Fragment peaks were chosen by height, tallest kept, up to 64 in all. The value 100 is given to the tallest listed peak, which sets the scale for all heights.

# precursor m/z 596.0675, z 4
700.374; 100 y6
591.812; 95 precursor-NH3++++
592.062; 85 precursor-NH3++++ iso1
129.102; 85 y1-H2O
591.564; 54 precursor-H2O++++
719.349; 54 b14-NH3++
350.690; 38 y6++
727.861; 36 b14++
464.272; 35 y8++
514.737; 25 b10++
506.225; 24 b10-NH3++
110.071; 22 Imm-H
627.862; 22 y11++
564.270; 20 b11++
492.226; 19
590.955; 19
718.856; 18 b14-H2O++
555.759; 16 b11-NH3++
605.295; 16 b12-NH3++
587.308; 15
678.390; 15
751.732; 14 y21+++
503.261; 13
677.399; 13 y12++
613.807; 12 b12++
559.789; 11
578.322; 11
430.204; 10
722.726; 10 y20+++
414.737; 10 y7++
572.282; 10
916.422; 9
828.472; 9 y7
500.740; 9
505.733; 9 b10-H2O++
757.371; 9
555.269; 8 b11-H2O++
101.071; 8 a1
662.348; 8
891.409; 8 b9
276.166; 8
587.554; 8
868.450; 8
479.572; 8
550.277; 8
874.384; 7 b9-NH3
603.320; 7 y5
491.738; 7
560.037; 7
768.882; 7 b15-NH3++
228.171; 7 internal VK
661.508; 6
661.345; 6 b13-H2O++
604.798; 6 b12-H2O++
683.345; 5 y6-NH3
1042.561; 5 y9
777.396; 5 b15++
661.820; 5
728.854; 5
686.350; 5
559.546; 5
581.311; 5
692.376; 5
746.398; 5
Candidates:
1. QSGGRGQYGHVVIDVKPNERGK 99%
Chemical formula: C101H165N35O32 | Precursor mass error: +2.1 ppm | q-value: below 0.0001 | From protein: Elongation factor G (fusA, B2UMU2) | Protein positions: 522-543 | Species: Akkermansia muciniphila | Neutral mass: 2380.241 Da

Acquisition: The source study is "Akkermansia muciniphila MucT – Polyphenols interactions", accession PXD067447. Origin (species): Akkermansia muciniphila ATCC BAA-835. Conditions of this sample: strain: MucT (ATCC BAA-835); material: cells; medium: basal medium; treatment: vehicle control; time: 12 h. Proteins were digested with trypsin. For these measurements the instrument was Orbitrap Exploris 480 and fragmentation was done by HCD.